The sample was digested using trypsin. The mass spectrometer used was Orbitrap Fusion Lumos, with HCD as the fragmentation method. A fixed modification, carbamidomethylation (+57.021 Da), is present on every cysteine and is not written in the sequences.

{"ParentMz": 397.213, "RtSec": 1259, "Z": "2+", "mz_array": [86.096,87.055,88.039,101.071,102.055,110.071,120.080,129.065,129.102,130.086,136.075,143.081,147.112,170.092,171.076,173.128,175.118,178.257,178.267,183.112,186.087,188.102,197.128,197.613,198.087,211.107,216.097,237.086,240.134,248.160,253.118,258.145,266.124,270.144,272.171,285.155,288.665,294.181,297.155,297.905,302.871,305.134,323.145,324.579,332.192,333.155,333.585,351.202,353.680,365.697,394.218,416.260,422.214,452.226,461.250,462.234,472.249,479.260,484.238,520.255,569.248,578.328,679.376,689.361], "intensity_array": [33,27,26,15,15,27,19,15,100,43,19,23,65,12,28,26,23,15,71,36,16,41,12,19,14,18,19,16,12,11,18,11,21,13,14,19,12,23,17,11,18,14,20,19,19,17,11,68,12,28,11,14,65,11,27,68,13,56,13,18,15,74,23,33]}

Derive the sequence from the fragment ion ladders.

Neutral precursor mass: 792.411 Da, from m/z 397.213 at charge 2+.

y ions in order from the C-terminus, measured from water plus a proton (19.018):
y1 147.112: +128.094 = K
y2 294.181: +147.069 = F
y3 351.202: +57.021 = G
y4 479.260: +128.058 = Q
y5 578.328: +99.068 = V
y6 679.376: +101.048 = T
How far from the last y ion to MH+? 114.04 = N

It matches NTVQGFK, which is 792.413 Da by calculation.

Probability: 99%
Assignments:
147.112	y1+
294.181	y2+
351.202	y3+
479.260	y4+
240.134	y4++
578.328	y5+
679.376	y6+
216.097	b2+
129.102	y1-H2O+
130.086	y1-NH3+
461.250	y4-H2O+
462.234	y4-NH3+
198.087	b2-H2O+
297.155	b3-H2O+
87.055	a1+
188.102	a2+
285.155	int(VQG)
333.155	int(QGF)
101.071	immonium Q
120.080	immonium F